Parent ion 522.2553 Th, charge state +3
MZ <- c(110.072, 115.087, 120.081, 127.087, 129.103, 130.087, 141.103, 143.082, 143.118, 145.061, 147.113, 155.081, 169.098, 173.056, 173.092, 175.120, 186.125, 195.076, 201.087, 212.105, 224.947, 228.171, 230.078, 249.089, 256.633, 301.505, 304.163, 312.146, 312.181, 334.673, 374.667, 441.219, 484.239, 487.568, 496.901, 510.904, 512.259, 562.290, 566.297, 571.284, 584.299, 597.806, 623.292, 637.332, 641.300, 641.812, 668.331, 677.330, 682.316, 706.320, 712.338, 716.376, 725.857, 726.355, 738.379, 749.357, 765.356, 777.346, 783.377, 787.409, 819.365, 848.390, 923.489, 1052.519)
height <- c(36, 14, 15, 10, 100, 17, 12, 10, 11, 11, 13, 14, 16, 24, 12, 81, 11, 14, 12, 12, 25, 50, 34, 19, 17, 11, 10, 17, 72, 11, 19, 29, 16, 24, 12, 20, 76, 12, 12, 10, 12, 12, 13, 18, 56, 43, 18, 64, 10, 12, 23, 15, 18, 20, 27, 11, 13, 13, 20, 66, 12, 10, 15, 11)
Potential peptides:
1) NPADRLDAAEAEHR, probability 0.99
Modifications: none | Chemical formula: C63H101N23O24 | Calculated mass: 1563.7390 Da | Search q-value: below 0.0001 | Measured neutral mass: 1563.744 Da | Order not fixed by the main ion series: R5-D7
What each peak is: {"immonium H": 110.072, "internal AA-CO": 115.087, "internal PA-CO": 141.103, "internal AA": 143.082, "internal PA": 169.098, "internal AE-CO": 173.092, "y1": 175.120, "b2-NH3": 195.076, "internal AE": 201.087, "b2": 212.105, "y4++": 256.633, "y5-H2O++": 312.146, "y2": 312.181, "y3": 441.219, "y13+++": 484.239, "y4": 512.259, "y10++": 584.299, "y5-H2O": 623.292, "y5": 641.300, "y11++": 641.812, "y12-H2O++": 668.331, "y12++": 677.330, "y6": 712.338, "y13++": 725.857, "y13++ isotope": 726.355, "b7-NH3": 765.356, "y7": 783.377}

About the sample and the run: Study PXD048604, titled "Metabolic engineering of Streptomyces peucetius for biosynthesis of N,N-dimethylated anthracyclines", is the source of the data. The sample was taken from Streptomyces peucetius subsp. caesius. Digestion was done with trypsin. For these measurements the instrument was Q Exactive HF and fragmentation was done by HCD.